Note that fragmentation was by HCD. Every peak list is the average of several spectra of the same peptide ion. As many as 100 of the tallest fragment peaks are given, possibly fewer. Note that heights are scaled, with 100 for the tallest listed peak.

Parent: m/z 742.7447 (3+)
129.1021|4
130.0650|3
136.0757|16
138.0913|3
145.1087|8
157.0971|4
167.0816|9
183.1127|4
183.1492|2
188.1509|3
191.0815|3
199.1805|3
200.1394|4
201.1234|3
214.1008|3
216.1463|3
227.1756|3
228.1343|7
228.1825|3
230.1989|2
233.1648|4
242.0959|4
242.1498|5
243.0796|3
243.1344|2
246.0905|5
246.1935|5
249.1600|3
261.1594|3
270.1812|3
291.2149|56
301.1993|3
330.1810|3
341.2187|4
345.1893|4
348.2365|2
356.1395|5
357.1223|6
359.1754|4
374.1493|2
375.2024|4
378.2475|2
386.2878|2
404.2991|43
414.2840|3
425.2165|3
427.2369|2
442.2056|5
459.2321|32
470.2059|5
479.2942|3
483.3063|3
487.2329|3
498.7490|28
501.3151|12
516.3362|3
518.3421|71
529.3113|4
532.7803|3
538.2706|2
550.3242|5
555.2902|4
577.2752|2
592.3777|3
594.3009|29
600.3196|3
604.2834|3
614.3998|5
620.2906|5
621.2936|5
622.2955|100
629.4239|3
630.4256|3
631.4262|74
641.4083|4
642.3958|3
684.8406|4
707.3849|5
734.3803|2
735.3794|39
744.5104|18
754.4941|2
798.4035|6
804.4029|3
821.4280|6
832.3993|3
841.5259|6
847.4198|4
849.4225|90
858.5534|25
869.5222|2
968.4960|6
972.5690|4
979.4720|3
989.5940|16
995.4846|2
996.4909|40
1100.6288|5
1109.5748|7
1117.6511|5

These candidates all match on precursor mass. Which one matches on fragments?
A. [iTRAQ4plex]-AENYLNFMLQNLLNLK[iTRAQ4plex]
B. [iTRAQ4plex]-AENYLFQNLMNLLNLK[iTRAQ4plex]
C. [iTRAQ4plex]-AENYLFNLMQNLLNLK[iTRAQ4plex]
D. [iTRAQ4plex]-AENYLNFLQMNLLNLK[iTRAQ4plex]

Option D.

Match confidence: 99%
Peak labels:
136.0757  Y immonium
145.1087  tag ion
188.1509  a1
199.1805  internal LL-CO
200.1394  internal LN-CO
216.1463  b1
227.1756  internal LL
228.1343  internal LN
233.1648  internal FL-CO
242.1498  internal LQ
246.0905  internal MN
261.1594  internal FL
291.2149  y1
341.2187  internal NLL
345.1893  b2
359.1754  internal MNL
374.1493  internal QMN
375.2024  internal LNF
386.2878  y2-H2O
404.2991  y2
442.2056  b3-NH3
459.2321  b3
487.2329  internal LQMN
501.3151  y3-NH3
518.3421  y3
538.2706  internal YLNF
594.3009  a4
604.2834  b4-H2O
614.3998  y4-NH3
622.2955  b4
631.4262  y4
707.3849  a5
735.3794  b5
744.5104  y5
821.4280  a6
832.3993  b6-NH3
841.5259  y6-NH3
849.4225  b6
858.5534  y6
968.4960  a7
972.5690  y7-NH3
979.4720  b7-NH3
989.5940  y7
996.4909  b7
1100.6288  y8-NH3
1109.5748  b8
1117.6511  y8